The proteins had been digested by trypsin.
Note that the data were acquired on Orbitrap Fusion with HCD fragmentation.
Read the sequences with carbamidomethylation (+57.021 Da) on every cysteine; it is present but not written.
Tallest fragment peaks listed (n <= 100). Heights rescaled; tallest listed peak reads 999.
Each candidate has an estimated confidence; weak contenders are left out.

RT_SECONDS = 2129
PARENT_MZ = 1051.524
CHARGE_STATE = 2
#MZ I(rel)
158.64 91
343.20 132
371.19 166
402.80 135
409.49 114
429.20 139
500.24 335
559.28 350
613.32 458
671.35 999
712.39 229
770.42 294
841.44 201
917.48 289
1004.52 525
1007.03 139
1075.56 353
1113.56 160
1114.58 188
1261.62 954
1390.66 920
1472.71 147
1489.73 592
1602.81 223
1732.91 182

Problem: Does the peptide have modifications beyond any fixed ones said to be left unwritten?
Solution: No modification to report.

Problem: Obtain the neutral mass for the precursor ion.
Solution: 2101.033 Da, which is the difference m/z − 1.00728 multiplied by 2.

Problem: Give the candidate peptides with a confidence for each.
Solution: AAEVEIVEGEASFVGPNEVR (prob. 0.99)

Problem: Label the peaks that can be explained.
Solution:
343.20,a4
371.19,b4
500.24,b5
613.32,b6
671.35,y6
712.39,b7
770.42,y7
841.44,b8
917.48,y8
1004.52,y9
1075.56,y10
1261.62,y12
1390.66,y13
1472.71,y14-NH3
1489.73,y14
1602.81,y15

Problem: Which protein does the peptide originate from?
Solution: Dihydrolipoyl dehydrogenase (pdhD1, A0A0D8FUU0), residues 109 to 128.

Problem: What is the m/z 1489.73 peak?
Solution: That's y14 at m/z 1489.73, in other words the last 14 residues (VEGEASFVGPNEVR), charge 1+.

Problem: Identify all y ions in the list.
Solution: y6, y7, y8, y9, y10, y12, y13, y14 and y15.

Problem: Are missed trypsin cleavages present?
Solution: Missed sites: 0.